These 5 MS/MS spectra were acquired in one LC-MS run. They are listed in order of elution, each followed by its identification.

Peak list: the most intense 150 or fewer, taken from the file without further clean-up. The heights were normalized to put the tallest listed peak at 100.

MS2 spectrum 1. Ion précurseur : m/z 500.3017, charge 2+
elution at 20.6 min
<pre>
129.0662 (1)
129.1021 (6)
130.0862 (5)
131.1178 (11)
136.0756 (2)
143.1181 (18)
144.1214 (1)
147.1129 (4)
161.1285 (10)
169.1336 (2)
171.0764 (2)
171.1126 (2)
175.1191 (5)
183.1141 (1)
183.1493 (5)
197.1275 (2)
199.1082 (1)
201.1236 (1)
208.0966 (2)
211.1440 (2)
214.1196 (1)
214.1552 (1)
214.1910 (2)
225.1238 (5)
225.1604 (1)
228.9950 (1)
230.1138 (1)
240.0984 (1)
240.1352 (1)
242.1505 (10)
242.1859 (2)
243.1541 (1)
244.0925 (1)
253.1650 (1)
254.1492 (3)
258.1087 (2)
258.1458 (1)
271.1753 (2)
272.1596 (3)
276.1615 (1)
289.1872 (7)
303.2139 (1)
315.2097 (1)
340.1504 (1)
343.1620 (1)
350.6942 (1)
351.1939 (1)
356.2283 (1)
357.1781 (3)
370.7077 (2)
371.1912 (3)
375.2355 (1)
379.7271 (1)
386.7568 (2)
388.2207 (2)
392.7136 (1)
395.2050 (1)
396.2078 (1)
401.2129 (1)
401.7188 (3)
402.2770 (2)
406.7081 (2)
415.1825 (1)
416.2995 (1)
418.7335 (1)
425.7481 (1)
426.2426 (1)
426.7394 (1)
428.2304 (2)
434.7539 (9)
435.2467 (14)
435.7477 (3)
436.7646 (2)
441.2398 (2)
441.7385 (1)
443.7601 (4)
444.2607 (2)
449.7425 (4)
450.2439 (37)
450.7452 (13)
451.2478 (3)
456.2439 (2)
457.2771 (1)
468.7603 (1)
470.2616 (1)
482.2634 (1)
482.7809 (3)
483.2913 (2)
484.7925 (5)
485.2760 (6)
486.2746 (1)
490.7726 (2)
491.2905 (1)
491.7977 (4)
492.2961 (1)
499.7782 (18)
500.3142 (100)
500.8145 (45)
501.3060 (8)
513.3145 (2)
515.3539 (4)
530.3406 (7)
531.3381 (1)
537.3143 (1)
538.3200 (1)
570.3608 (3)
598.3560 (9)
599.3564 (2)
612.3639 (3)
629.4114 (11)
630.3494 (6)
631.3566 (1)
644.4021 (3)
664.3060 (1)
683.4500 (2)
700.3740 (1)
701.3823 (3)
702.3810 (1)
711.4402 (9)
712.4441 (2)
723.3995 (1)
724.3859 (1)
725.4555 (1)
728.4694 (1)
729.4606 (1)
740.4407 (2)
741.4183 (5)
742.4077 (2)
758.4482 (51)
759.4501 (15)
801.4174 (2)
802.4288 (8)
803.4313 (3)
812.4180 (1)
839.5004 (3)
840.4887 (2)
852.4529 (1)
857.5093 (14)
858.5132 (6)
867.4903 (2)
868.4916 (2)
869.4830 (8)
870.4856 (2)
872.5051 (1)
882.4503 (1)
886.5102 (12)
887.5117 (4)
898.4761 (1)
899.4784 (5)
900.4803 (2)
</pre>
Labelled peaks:
147.1129  y1 +K
303.2139  y2 +R
416.2995  y3 +L
530.3406  y4 +N
629.4114  y5 +V
315.2097  y5^2+
758.4482  y6 +E
379.7271  y6^2+
886.5102  y7 +Q
443.7601  y7^2+
242.1505  b2 +IQ
371.1912  b3 +E
470.2616  b4 +V
129.1021  y1-18
130.0862  y1-17
513.3145  y4-17
740.4407  y6-18
741.4183  y6-17
868.4916  y7-18
869.4830  y7-17
434.7539  y7-18^2+
435.2467  y7-17^2+
225.1238  b2-17
418.7335  b7-17^2+
214.1552  a2
491.2905  parent-18^2+
343.1620  int. EVN
357.1781  int. QEV
456.2439  int. EVNL
243.1541  b2 isotope
435.7477  y7-17^2+ isotope
444.2607  y7^2+ isotope
759.4501  y6 isotope
870.4856  y7-17 isotope
887.5117  y7 isotope
Top hit: IQEVNLRK
ID confidence: near certain

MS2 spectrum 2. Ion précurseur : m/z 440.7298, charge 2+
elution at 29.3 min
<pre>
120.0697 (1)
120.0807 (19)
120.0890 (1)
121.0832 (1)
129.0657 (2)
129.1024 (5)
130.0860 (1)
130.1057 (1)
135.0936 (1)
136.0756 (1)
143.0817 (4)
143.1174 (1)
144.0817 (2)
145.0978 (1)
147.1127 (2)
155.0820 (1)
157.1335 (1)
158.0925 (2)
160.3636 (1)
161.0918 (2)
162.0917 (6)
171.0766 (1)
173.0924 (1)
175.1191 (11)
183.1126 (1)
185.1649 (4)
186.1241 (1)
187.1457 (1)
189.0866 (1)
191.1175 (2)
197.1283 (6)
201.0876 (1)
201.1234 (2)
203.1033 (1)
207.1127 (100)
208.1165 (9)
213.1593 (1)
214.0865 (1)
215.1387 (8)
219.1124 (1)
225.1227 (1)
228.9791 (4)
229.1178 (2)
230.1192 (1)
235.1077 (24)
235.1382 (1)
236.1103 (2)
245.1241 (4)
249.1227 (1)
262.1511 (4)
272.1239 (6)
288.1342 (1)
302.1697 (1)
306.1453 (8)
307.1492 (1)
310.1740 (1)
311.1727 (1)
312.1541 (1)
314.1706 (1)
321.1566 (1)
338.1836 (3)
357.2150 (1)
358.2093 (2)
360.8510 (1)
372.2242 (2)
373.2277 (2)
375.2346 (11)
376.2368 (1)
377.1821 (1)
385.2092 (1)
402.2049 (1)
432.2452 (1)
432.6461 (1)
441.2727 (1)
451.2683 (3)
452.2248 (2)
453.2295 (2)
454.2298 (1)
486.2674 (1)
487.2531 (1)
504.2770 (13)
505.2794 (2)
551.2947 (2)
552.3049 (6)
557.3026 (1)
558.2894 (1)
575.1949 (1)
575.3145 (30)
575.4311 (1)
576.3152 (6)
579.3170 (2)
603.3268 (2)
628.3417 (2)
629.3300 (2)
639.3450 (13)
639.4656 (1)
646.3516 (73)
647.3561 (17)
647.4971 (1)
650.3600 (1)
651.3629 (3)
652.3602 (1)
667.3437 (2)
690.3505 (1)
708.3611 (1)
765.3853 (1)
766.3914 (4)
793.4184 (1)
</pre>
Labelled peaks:
175.1191  y1 +R
262.1511  y2 +S
375.2346  y3 +I
504.2770  y4 +E
575.3145  y5 +A
646.3516  y6 +A
793.4184  y7 +F
235.1077  b2 +SF
306.1453  b3 +A
377.1821  b4 +A
158.0925  y1-17
245.1241  y2-17
358.2093  y3-17
486.2674  y4-18
487.2531  y4-17
557.3026  y5-18
558.2894  y5-17
628.3417  y6-18
629.3300  y6-17
288.1342  b3-18
207.1127  a2
143.0817  int. AA
173.0924  int. AE-28
183.1126  int. IS-18
191.1175  int. FA-28
201.0876  int. AE
201.1234  int. IS
219.1124  int. FA
272.1239  int. AAE
314.1706  int. AEI
385.2092  int. AAEI
120.0807  imm(F)
121.0832  imm(F) isotope
208.1165  a2 isotope
236.1103  b2 isotope
307.1492  b3 isotope
376.2368  y3 isotope
505.2794  y4 isotope
576.3152  y5 isotope
647.3561  y6 isotope
Top hit: SFAAEISR
ID confidence: near certain

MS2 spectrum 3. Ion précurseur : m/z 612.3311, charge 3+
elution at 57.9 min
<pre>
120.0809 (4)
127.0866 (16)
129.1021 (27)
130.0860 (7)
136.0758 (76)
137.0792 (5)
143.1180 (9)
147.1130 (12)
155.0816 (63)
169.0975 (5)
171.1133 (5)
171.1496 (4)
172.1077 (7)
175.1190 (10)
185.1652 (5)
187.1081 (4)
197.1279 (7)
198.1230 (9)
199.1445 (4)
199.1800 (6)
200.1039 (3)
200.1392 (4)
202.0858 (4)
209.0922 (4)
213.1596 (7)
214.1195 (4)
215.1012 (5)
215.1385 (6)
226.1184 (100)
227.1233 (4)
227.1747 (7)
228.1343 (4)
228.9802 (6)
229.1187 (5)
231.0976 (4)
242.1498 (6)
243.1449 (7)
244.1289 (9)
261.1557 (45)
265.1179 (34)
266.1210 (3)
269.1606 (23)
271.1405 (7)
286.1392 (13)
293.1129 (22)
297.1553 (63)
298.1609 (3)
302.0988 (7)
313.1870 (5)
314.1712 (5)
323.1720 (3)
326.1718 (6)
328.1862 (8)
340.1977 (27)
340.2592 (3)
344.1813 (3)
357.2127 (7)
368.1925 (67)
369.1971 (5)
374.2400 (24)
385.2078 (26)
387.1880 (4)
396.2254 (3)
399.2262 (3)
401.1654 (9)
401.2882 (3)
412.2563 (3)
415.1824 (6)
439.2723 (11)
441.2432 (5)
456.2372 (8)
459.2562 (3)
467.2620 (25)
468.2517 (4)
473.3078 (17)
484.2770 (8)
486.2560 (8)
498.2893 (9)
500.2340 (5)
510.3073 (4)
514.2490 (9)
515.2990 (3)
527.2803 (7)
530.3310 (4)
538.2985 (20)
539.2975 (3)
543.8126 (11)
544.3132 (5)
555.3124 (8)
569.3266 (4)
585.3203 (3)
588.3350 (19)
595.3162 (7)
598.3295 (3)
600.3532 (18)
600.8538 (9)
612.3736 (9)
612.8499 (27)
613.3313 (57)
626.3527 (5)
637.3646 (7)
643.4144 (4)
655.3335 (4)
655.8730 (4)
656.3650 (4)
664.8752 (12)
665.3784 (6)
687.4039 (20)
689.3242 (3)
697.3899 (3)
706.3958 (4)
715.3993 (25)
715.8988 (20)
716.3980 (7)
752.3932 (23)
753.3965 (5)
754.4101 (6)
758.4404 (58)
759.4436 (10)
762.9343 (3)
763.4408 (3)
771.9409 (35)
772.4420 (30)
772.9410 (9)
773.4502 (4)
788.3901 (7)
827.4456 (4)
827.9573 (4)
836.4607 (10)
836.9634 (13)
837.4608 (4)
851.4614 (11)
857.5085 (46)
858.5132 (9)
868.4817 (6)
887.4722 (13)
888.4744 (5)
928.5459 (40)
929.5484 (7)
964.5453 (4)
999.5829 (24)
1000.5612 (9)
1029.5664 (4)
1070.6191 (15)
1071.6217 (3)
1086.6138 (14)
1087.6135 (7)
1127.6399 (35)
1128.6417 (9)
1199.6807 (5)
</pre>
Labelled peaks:
175.1190  y1 +R
401.2882  y3 +II
530.3310  y4 +E
643.4144  y5 +I
515.2990  y8^2+ +KEE
1086.6138  y9 +G
543.8126  y9^2+
600.3532  y10^2+ +I
664.8752  y11^2+ +E
715.3993  y12^2+ +T
771.9409  y13^2+ +L
836.4607  y14^2+ +E
293.1129  b2 +YE
655.8730  y11-18^2+
656.3650  y11-17^2+
706.3958  y12-18^2+
762.9343  y13-18^2+
788.3901  b7-18
265.1179  a2
136.0758  imm(Y)
137.0792  imm(Y) isotope
266.1210  a2 isotope
544.3132  y9^2+ isotope
600.8538  y10^2+ isotope
665.3784  y11^2+ isotope
715.8988  y12^2+ isotope
716.3980  y12^2+ 2nd isotope
763.4408  y13-18^2+ isotope
772.4420  y13^2+ isotope
772.9410  y13^2+ 2nd isotope
836.9634  y14^2+ isotope
837.4608  y14^2+ 2nd isotope
1087.6135  y9 isotope
Top hit: YELTEIGKEEIEIIR
ID confidence: near certain

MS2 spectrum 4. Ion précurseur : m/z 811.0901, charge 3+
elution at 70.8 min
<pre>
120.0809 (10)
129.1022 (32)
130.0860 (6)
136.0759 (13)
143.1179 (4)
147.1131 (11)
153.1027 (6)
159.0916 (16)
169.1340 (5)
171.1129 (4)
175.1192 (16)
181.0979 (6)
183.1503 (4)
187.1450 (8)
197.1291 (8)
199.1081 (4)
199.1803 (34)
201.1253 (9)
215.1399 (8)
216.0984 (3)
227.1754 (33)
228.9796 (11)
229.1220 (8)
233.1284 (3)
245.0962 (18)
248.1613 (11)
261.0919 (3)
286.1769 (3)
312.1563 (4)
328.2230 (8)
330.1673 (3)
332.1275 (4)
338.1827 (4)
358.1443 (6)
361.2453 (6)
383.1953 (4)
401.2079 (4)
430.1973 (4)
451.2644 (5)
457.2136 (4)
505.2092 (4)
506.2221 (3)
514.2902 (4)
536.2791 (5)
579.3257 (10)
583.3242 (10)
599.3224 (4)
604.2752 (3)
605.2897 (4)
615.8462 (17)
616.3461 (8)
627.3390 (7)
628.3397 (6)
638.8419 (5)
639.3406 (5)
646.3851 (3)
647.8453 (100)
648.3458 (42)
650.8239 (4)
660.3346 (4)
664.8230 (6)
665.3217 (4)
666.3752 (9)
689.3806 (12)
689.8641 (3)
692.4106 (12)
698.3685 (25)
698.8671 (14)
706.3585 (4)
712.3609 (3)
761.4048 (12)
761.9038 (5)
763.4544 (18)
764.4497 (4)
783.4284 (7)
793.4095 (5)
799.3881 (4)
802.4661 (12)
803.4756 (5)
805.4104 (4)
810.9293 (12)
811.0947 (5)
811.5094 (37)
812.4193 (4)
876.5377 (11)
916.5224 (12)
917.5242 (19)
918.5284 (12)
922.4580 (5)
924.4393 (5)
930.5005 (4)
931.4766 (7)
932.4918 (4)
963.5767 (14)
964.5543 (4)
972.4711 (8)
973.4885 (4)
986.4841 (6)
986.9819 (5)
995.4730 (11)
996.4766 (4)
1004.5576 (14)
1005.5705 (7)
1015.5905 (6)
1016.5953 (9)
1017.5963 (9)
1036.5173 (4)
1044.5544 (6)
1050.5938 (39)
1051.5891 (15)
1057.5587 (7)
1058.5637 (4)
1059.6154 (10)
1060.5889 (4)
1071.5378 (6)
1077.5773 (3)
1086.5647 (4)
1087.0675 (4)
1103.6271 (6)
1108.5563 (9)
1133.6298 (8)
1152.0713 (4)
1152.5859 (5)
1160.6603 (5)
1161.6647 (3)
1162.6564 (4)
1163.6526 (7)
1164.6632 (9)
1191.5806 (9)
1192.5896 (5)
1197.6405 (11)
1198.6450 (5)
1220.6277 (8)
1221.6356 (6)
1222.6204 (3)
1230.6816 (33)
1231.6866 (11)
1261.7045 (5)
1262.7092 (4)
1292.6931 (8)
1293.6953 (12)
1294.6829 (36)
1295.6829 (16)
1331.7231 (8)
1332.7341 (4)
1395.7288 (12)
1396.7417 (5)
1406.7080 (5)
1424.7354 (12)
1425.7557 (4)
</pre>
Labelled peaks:
147.1131  y1 +K
248.1613  y2 +T
361.2453  y3 +L
917.5242  y8
1004.5576  y9 +S
1103.6271  y10 +V
1086.5647  y19^2+
1152.0713  y20^2+ +M
1191.5806  b10
664.8230  b11^2+ +H
986.4841  b17^2+
129.1022  y1-18
130.0860  y1-17
286.1769  y5-18^2+
1077.5773  y19-18^2+
799.3881  b14-18^2+
805.4104  parent-17^3+
811.0947  parent^3+
120.0809  imm(F)
665.3217  b11^2+ isotope
918.5284  y8 isotope
986.9819  b17^2+ isotope
1087.0675  y19^2+ isotope
1192.5896  b10 isotope
Top hit: KMEELANFLDHVSTLNEVLTK
ID confidence: very likely
Another precursor seems to contribute: VPMEFVGNVTAVLSR, 2+, precursor 809.94. Ions: y1 175.1192, b2 197.1291, b4 457.2136, y6 646.3851, y9 916.5224, b9 973.4885, y10 1015.5905, y11 1162.6564

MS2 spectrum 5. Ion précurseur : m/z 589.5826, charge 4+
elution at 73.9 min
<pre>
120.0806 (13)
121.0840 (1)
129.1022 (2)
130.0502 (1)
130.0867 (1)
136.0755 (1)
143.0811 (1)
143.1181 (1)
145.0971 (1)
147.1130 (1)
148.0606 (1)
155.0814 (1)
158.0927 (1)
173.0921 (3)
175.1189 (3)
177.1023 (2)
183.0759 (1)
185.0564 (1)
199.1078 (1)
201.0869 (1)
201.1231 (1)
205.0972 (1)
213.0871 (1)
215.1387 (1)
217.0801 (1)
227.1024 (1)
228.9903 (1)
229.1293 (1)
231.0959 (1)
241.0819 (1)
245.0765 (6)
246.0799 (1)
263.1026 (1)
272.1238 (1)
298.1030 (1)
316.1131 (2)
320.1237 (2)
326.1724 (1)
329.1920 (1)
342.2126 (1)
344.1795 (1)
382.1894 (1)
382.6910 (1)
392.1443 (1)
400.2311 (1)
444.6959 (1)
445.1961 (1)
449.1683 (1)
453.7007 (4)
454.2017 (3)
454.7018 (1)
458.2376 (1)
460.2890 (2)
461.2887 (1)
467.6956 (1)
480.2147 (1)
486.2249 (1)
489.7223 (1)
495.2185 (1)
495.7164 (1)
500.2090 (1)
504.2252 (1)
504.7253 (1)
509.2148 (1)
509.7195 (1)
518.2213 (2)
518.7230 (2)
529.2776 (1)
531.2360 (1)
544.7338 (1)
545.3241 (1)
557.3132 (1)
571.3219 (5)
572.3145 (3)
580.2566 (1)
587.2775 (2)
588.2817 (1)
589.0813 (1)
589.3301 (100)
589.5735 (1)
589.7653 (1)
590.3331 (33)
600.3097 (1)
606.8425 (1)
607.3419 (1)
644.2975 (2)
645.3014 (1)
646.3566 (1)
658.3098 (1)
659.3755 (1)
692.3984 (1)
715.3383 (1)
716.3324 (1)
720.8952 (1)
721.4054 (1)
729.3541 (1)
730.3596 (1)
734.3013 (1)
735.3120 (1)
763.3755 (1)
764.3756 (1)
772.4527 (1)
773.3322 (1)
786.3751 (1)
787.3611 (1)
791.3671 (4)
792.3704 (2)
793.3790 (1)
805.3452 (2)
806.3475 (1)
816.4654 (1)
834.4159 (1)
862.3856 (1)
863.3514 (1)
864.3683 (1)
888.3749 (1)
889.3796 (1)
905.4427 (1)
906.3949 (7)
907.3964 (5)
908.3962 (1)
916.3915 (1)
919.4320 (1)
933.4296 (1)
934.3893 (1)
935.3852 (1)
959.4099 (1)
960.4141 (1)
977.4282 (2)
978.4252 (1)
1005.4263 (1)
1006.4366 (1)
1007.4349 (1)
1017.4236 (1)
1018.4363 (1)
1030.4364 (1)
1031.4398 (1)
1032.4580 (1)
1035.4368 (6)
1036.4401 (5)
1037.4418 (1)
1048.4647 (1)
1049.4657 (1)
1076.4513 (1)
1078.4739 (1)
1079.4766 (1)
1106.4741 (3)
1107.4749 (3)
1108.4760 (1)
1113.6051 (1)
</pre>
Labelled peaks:
147.1130  y1 +K
659.3755  y6
772.4527  y7 +I
1113.6051  y10 +GFH
557.3132  y10^2+
606.8425  y11^2+ +V
720.8952  y13^2+ +DI
646.3566  b6
816.4654  b8 +IG
572.3145  b11^2+ +VDI
129.1022  y1-18
130.0867  y1-17
571.3219  b5-18
120.0806  imm(F)
121.0840  imm(F) isotope
607.3419  y11^2+ isotope
Top hit: AKELFGIGVDIVGFHIGLDVQK
ID confidence: very likely

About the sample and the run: The sample: organism: Metallosphaera javensis; material: whole cells; treatment: none (host monoculture). Protein cleavage by trypsin. MS2 spectra: HCD, acquired on Orbitrap Exploris 480.